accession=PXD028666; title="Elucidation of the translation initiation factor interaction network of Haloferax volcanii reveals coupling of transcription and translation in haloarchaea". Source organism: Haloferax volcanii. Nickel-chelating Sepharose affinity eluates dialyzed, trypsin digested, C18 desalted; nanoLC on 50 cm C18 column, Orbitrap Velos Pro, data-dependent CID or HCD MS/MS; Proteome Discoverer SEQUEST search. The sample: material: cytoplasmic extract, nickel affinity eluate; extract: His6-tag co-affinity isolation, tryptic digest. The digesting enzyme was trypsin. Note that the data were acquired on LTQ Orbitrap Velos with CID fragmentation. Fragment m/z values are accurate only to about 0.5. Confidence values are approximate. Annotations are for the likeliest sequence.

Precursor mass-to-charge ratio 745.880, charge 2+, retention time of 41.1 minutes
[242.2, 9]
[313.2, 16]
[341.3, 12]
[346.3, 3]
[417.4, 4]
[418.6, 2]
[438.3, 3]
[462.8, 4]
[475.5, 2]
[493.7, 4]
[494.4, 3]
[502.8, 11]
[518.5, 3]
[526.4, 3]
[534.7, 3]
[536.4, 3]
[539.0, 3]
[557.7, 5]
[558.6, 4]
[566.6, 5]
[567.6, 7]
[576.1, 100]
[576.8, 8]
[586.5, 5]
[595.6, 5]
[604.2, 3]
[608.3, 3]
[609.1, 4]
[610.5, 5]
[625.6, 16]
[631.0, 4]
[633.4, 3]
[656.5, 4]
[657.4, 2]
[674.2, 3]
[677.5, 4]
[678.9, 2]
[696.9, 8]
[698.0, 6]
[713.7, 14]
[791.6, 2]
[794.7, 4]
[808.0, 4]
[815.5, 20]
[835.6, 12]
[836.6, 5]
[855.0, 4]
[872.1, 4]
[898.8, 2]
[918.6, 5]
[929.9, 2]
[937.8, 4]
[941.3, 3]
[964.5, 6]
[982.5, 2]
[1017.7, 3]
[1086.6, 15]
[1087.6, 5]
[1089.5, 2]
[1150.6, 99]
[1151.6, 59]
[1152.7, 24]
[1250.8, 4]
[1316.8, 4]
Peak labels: 576.1 = y12++; 1150.6 = y12; 1151.6 = y12 isotope; 625.6 = y13++; 313.2 = a4; 835.6 = y9; 341.3 = b4; 242.2 = b3; 964.5 = y10-H2O; 836.6 = y9 isotope; 656.5 = b7; 346.3 = y4; 633.4 = y7; 438.3 = b5; 475.5 = y5; 982.5 = y10
Peptide call: LGAVPAM[Oxidation]TTASEAAGK
Posterior probability: 99%
Close rivals: none
Formula: C62H107N17O23S
Intensity explained: 58%
Cleavages seen: 8 of 15
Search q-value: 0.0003
Species: Haloferax volcanii
Measured neutral mass: 1489.745 Da
Residues whose order the peaks leave open: L1-A3, A10-S11, A13-K16